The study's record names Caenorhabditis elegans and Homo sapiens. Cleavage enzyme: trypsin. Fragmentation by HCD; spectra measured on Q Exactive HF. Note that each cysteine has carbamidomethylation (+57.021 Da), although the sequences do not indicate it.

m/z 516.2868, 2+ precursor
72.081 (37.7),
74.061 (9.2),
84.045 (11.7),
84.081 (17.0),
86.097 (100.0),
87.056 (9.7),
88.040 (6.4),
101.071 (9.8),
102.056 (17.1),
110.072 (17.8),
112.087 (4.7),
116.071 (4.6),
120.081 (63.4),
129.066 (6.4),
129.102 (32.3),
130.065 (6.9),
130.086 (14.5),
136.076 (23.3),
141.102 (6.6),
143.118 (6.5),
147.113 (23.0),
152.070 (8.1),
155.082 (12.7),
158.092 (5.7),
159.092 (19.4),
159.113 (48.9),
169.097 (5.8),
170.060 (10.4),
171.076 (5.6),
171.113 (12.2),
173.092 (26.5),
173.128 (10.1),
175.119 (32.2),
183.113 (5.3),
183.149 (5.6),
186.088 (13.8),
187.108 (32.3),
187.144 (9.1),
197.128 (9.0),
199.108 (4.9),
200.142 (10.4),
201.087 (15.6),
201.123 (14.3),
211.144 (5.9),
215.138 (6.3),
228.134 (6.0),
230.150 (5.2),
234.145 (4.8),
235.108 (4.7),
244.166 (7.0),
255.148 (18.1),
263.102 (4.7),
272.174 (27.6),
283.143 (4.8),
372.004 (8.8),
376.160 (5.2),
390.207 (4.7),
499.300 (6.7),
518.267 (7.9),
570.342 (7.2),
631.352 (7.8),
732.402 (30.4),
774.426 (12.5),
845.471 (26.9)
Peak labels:
y1 +R 175.119
y2 +P 272.174
y4 +NI 499.300
y5 +A 570.342
y7 +GF 774.426
y8 +A 845.471
b2 +SV 187.108
y1-NH3 158.092
y2-NH3 255.148
b2-H2O 169.097
a2 159.113
a3 230.150
internal AG-CO 101.071
internal AG 129.066
internal VA-CO 143.118
internal VA 171.113
internal IP-CO 183.149
internal AN 186.088
internal IP 211.144
internal NI 228.134
immonium V 72.081
immonium L/I 86.097
immonium N 87.056
immonium R-NH3 112.087
immonium F 120.081
First choice: SVAGFANIPR
Certainty: near certain
Modified residues: none
Matched intensity: 53%
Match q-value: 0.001
Order not fixed by the main ion series: S1-V2, G4-F5, N7-I8